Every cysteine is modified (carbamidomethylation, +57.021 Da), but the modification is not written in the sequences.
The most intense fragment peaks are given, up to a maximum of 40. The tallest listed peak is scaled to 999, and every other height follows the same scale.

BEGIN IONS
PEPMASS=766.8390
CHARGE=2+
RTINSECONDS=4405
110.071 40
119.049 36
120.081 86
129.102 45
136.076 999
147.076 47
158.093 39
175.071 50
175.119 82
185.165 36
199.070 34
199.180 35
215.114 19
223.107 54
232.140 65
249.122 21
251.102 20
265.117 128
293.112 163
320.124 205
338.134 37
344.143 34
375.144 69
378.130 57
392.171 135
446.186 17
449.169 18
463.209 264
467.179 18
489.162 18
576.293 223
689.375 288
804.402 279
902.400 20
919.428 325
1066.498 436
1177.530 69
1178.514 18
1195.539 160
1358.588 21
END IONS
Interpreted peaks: 175.119 y1, 232.140 y2, 392.171 y3, 463.209 y4, 576.293 y5, 689.375 y6, 804.402 y7, 919.428 y8, 1066.498 y9, 1195.539 y10, 175.071 b2, 338.134 b3, 467.179 b4, 158.093 y1-NH3, 215.114 y2-NH3, 375.144 y3-NH3, 446.186 y4-NH3, 902.400 y8-NH3, 1177.530 y10-H2O, 1178.514 y10-NH3, 320.124 b3-H2O, 449.169 b4-H2O, 147.076 a2, 223.107 int SY-CO, 251.102 int SY, 265.117 int YE-CO, 293.112 int YE, 344.143 int DDL, 378.130 int FDD, 120.081 imm(F), 136.076 imm(Y)
Best match: SSYEFDDLLACGR (very high)
Modifications: only the fixed ones
Bond coverage: 11 of 12
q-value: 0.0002
Measured neutral mass: 1531.663 Da
Order taken from the database: none

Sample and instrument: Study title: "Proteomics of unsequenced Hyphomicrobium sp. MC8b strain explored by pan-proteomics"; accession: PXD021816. The sample is from Hyphomicrobium sp. MC8b. Protein digestion was performed with trypsin. Recorded on Q Exactive HF.